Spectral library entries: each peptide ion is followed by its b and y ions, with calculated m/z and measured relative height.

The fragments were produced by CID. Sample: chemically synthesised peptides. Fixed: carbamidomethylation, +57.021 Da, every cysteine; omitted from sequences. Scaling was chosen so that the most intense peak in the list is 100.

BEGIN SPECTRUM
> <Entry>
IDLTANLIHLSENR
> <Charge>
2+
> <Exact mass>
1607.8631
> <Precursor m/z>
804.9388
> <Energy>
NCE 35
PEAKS
229.118		1 "b2";
289.162		10 "y2";
342.202		1 "b3";
418.204		4 "y3";
434.735		1 "y7++";
443.250		3 "b4";
491.277		1 "y8++";
496.282		3 "b9++";
505.237		35 "y4";
514.287		2 "b5";
548.299		5 "y9++";
583.817		12 "y10++";
596.340		1 "b11++";
618.321		34 "y5";
628.330		8 "b6";
634.341		15 "y11++";
660.862		2 "b12++";
690.883		70 "y12++";
717.883		1 "b13++";
741.414		17 "b7";
748.397		14 "y13++";
755.379		100 "y6";
854.498		8 "b8";
868.464		61 "y7";
981.548		22 "y8";
991.557		25 "b9";
1095.591		35 "y9";
1104.641		30 "b10";
1166.628		23 "y10";
1191.673		7 "b11";
1267.675		9 "y11";
1320.716		12 "b12";
1380.759		2 "y12";
1434.759		4 "b13";
1495.786		1 "y13"
END SPECTRUM

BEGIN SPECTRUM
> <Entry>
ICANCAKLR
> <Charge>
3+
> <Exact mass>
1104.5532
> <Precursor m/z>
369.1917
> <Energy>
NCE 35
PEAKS
175.119		8 "y1";
208.653		1 "y3++";
244.171		2 "y4++";
274.122		100 "b2";
288.203		14 "y2";
324.187		12 "y5++";
345.159		7 "b3";
381.208		25 "y6++";
409.686		1 "b7++";
416.298		20 "y3";
416.727		20 "y7++";
459.202		2 "b4";
487.335		17 "y4";
619.233		2 "b5";
647.366		7 "y5";
690.270		1 "b6";
761.409		3 "y6";
818.365		2 "b7";
832.446		1 "y7"
END SPECTRUM

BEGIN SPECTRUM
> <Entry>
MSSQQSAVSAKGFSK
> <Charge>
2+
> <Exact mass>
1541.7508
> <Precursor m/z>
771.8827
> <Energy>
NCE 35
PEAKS
219.080		1 "b2";
234.145		4 "y2";
306.112		1 "b3";
381.213		4 "y3";
412.237		1 "y8++";
434.170		7 "b4";
438.235		33 "y4";
491.272		4 "y10++";
553.269		5 "b11++";
555.301		5 "y11++";
562.229		13 "b5";
566.330		20 "y5";
619.330		14 "y12++";
637.367		23 "y6";
649.261		7 "b6";
655.314		4 "b13++";
662.846		58 "y13++";
706.362		33 "y14++";
720.298		11 "b7";
724.399		100 "y7";
819.367		16 "b8";
823.467		45 "y8";
894.504		41 "y9";
906.399		4 "b9";
977.436		5 "b10";
981.536		84 "y10";
1105.531		5 "b11";
1109.595		33 "y11";
1162.552		6 "b12";
1237.654		4 "y12";
1309.620		19 "b13";
1324.686		4 "y13";
1396.653		7 "b14";
1411.718		2 "y14"
END SPECTRUM

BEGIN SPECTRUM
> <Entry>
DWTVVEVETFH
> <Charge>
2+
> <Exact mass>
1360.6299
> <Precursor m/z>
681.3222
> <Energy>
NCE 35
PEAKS
302.114		15 "b2";
303.145		6 "y2";
381.177		1 "y6++";
403.161		14 "b3";
404.193		30 "y3";
430.711		1 "y7++";
480.245		1 "y8++";
502.230		17 "b4";
530.769		2 "y9++";
533.235		30 "y4";
601.298		24 "b5";
623.809		4 "y10++";
632.304		29 "y5";
730.341		16 "b6";
761.346		53 "y6";
829.409		21 "b7";
860.415		100 "y7";
958.452		26 "b8";
959.483		37 "y8";
1059.499		5 "b9";
1060.531		38 "y9";
1206.568		3 "b10"
END SPECTRUM

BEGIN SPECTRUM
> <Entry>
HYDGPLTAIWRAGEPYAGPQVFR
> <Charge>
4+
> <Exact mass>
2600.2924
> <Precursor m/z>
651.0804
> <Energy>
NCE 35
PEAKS
211.132		1 "y3++";
237.093		1 "b4++";
275.161		1 "y4++";
285.619		1 "b5++";
301.130		1 "b2";
322.187		5 "y2";
323.687		21 "y5++";
342.161		1 "b6++";
352.198		16 "y6++";
387.716		17 "y7++";
392.685		4 "b7++";
416.156		1 "b3";
421.256		7 "y3";
428.203		2 "b8++";
437.560		1 "b11+++";
461.239		1 "b12+++";
469.248		2 "y8++";
473.178		3 "b4";
480.246		1 "b13+++";
483.253		1 "y13+++";
484.745		9 "b9++";
517.775		28 "y9++";
523.260		3 "b14+++";
545.279		2 "y14+++";
549.314		5 "y4";
555.611		9 "b15+++";
570.231		2 "b5";
577.785		7 "b10++";
582.296		5 "y10++";
582.974		10 "y15+++";
606.653		3 "y16+++";
633.644		26 "b17+++";
646.325		15 "y12++";
646.367		15 "y5";
655.836		4 "b11++";
683.315		3 "b6";
691.354		7 "b12++";
703.389		33 "y6";
710.381		1 "y19+++";
719.865		20 "b13++";
724.376		4 "y13++";
727.689		2 "b20+++";
729.388		1 "y20+++";
760.711		7 "b21+++";
774.426		23 "y7";
784.362		100 "b7";
784.386		100 "b14++";
809.734		1 "b22+++";
817.415		23 "y14++";
832.913		5 "b15++";
855.400		9 "b8";
873.957		11 "y15++";
909.476		5 "y16++";
914.444		40 "b16++";
937.489		2 "y8";
949.963		23 "b17++";
960.000		1 "y17++";
968.484		2 "b9";
978.474		16 "b18++";
1016.542		1 "y18++";
1034.542		2 "y9";
1065.068		1 "y19++";
1091.029		1 "b20++";
1140.563		1 "b21++";
1151.092		1 "y21++";
1154.563		1 "b10";
1163.584		1 "y10";
1567.765		1 "b14"
END SPECTRUM

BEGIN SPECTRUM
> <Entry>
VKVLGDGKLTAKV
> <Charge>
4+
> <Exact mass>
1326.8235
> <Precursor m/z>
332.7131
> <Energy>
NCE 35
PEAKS
118.086		1 "y1";
159.113		1 "y3++";
164.123		1 "b3++";
209.637		1 "y4++";
220.487		2 "y6+++";
220.665		2 "b4++";
228.171		2 "b2";
246.181		1 "y2";
249.176		1 "b5++";
266.179		2 "y5++";
277.836		1 "y8+++";
296.843		5 "y9+++";
304.196		1 "b9+++";
306.689		3 "b6++";
317.218		2 "y3";
327.239		1 "b3";
330.226		1 "y6++";
335.200		1 "b7++";
358.737		20 "y7++";
361.557		1 "b11+++";
367.561		5 "y11+++";
399.248		1 "b8++";
404.255		15 "b12+++";
410.259		100 "y12+++";
416.250		12 "y8++";
418.266		2 "y4";
440.323		2 "b4";
444.761		32 "y9++";
455.790		1 "b9++";
497.345		1 "b5";
501.303		5 "y10++";
506.314		1 "b10++";
531.350		2 "y5";
541.832		1 "b11++";
550.837		3 "y11++";
612.372		1 "b6";
659.445		1 "y6";
669.393		1 "b7";
716.466		1 "y7";
888.515		1 "y9"
END SPECTRUM

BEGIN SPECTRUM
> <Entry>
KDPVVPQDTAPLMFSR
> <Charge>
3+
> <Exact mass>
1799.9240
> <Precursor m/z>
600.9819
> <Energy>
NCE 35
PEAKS
171.095		1 "b3++";
175.119		2 "y1";
205.113		1 "y3++";
244.129		2 "b2";
262.151		3 "y2";
270.163		1 "b5++";
327.176		1 "y5++";
341.182		4 "b3";
375.702		48 "y6++";
382.719		1 "b7++";
409.219		6 "y3";
411.221		8 "y7++";
440.232		4 "b8++";
440.250		4 "b4";
461.744		2 "y8++";
490.756		16 "b9++";
519.258		4 "y9++";
526.275		100 "b10++";
539.319		47 "b5";
540.260		21 "y4";
574.801		18 "b11++";
583.287		28 "y10++";
631.814		50 "y11++";
636.372		1 "b6";
653.344		3 "y5";
681.348		6 "y12++";
696.863		5 "b13++";
750.397		92 "y6";
764.430		3 "b7";
770.397		10 "b14++";
779.408		4 "y14++";
813.913		3 "b15++";
821.434		6 "y7";
836.922		2 "y15++";
879.457		4 "b8";
922.482		3 "y8";
980.505		2 "b9";
1037.508		3 "y9";
1051.542		15 "b10";
1165.567		1 "y10";
1262.620		1 "y11"
END SPECTRUM

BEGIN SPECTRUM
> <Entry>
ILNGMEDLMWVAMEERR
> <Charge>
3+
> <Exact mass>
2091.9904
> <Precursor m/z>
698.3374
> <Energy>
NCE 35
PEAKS
227.175		4 "b2";
230.635		1 "y3++";
295.156		1 "y4++";
331.220		1 "y2";
341.218		2 "b3";
396.195		1 "y6++";
398.240		1 "b4";
460.263		1 "y3";
529.280		1 "b5";
538.769		1 "y8++";
589.305		1 "y4";
604.289		2 "y9++";
658.323		2 "b6";
660.831		5 "y10++";
718.345		4 "y11++";
720.346		1 "y5";
773.350		1 "b7";
782.866		12 "y12++";
791.383		1 "y6";
848.386		7 "y13++";
876.897		20 "y14++";
886.434		1 "b8";
890.451		1 "y7";
933.918		100 "y15++";
959.947		1 "b16++";
990.460		8 "y16++";
1017.474		1 "b9";
1076.531		1 "y8";
1203.554		1 "b10";
1207.571		1 "y9";
1302.622		1 "b11";
1504.700		1 "b13"
END SPECTRUM

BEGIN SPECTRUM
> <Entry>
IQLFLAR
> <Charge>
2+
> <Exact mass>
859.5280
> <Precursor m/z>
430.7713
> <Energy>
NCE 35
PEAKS
175.119		1 "y1";
242.150		38 "b2";
246.156		3 "y2";
253.658		1 "y4++";
310.200		1 "y5++";
355.234		12 "b3";
359.240		5 "y3";
374.229		4 "y6++";
502.302		2 "b4";
506.309		23 "y4";
615.386		1 "b5";
619.393		100 "y5";
686.424		1 "b6";
747.451		4 "y6"
END SPECTRUM

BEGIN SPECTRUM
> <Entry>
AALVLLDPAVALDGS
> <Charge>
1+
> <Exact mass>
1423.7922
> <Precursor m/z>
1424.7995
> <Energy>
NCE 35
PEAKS
468.318		3 "b5";
561.288		3 "y6";
581.402		8 "b6";
632.325		1 "y7";
696.429		18 "b7";
729.378		58 "y8";
793.482		5 "b8";
844.405		18 "y9";
864.519		15 "b9";
957.489		10 "y10";
963.587		72 "b10";
1034.625		69 "b11";
1070.573		14 "y11";
1147.708		39 "b12";
1169.641		5 "y12";
1262.735		38 "b13";
1282.725		7 "y13";
1319.757		100 "b14";
1353.762		3 "y14"
END SPECTRUM

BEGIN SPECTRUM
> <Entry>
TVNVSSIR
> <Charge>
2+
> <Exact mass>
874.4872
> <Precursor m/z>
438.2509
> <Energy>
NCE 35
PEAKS
175.119		1 "y1";
201.123		29 "b2";
288.203		1 "y2";
315.166		6 "b3";
338.193		5 "y6++";
375.235		5 "y3";
387.727		1 "y7++";
414.235		15 "b4";
462.267		25 "y4";
501.267		2 "b5";
561.336		9 "y5";
588.299		1 "b6";
675.378		100 "y6";
701.383		1 "b7";
774.447		1 "y7"
END SPECTRUM

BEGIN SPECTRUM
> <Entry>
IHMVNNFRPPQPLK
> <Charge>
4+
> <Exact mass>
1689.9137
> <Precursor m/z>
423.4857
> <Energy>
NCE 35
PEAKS
126.079		1 "b2++";
147.113		6 "y1";
179.128		4 "y3++";
191.599		1 "b3++";
241.133		2 "b4++";
243.158		4 "y4++";
251.150		6 "b2";
260.197		2 "y2";
279.176		1 "y7+++";
298.155		23 "b5++";
328.199		10 "y8+++";
338.176		11 "b8+++";
340.211		4 "y6++";
355.176		29 "b6++";
357.250		100 "y3";
366.214		21 "y9+++";
370.527		3 "b9+++";
382.191		10 "b3";
402.878		10 "b10+++";
404.228		19 "y10+++";
418.261		53 "y7++";
428.710		7 "b7++";
437.251		2 "y11+++";
445.564		31 "b11+++";
481.259		16 "b4";
485.308		3 "y4";
491.795		86 "y8++";
506.761		5 "b8++";
515.610		4 "b13+++";
526.617		7 "y13+++";
548.817		51 "y9++";
555.287		3 "b9++";
582.361		3 "y5";
595.302		31 "b5";
603.814		31 "b10++";
605.838		5 "y10++";
655.372		1 "y11++";
667.843		3 "b11++";
679.414		3 "y6";
709.345		10 "b6";
716.369		1 "b12++";
789.422		1 "y13++";
835.515		1 "y7";
1012.515		1 "b8";
1109.567		1 "b9"
END SPECTRUM

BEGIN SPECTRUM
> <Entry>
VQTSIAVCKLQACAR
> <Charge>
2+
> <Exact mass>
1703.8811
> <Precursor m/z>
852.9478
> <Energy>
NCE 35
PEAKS
246.156		1 "y2";
329.182		6 "b3";
406.187		13 "y3";
416.214		2 "b4";
423.734		2 "y7++";
477.224		21 "y4";
494.268		4 "b9++";
529.298		5 "b5";
553.284		9 "y9++";
600.335		7 "b6";
605.282		38 "y5";
614.840		5 "b11++";
645.344		12 "y11++";
650.358		2 "b12++";
688.860		15 "y12++";
699.404		8 "b7";
718.366		51 "y6";
730.373		11 "b13++";
739.384		91 "y13++";
803.414		11 "y14++";
846.461		28 "y7";
859.434		1 "b8";
987.529		5 "b9";
1006.492		98 "y8";
1100.613		26 "b10";
1105.561		62 "y9";
1176.598		100 "y10";
1228.672		16 "b11";
1289.682		11 "y11";
1299.709		5 "b12";
1376.714		10 "y12";
1459.740		4 "b13";
1477.761		15 "y13";
1530.777		5 "b14"
END SPECTRUM

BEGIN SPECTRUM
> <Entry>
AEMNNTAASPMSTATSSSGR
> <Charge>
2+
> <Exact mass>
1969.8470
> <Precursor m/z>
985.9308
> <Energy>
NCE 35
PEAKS
319.172		1 "y3";
332.127		1 "b3";
406.204		3 "y4";
446.170		1 "b4";
492.724		1 "y10++";
493.237		6 "y5";
541.251		1 "y11++";
560.213		2 "b5";
594.284		10 "y6";
661.261		4 "b6";
665.321		10 "y7";
706.328		1 "y15++";
732.298		3 "b7";
766.369		9 "y8";
803.335		8 "b8";
820.371		2 "y17++";
853.401		12 "y9";
885.891		7 "y18++";
890.367		15 "b9";
950.412		1 "y19++";
984.441		1 "y10";
1081.494		100 "y11";
1118.460		4 "b11";
1168.526		73 "y12";
1205.493		2 "b12";
1239.563		40 "y13";
1306.540		3 "b13";
1310.600		26 "y14";
1377.577		4 "b14";
1411.648		9 "y15";
1478.625		5 "b15";
1525.691		4 "y16";
1565.657		1 "b16";
1639.734		1 "y17";
1652.689		1 "b17";
1739.721		2 "b18";
1796.743		1 "b19"
END SPECTRUM